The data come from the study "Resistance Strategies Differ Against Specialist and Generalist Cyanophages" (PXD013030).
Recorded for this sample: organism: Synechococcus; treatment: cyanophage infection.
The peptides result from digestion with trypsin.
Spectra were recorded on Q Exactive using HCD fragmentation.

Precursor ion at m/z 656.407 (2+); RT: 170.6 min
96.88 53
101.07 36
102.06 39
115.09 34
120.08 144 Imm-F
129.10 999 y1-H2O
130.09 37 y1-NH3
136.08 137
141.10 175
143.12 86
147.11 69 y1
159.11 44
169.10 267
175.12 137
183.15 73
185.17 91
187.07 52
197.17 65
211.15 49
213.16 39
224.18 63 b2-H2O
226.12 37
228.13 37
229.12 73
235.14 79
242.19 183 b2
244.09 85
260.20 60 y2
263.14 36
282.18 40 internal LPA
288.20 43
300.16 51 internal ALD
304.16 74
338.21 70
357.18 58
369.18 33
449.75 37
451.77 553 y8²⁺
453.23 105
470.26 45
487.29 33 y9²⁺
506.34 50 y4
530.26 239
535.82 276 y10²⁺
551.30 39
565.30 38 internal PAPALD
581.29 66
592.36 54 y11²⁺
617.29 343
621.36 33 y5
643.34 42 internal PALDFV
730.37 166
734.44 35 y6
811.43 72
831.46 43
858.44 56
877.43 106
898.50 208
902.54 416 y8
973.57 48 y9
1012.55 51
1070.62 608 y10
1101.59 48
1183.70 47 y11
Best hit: KLPAPALDFVLK
How sure: 99%
Mods: none
Calculated monoisotopic mass: 1310.7962 Da
Explained intensity: 52%
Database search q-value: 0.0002
Order taken from the database: P5-A6, F9-V10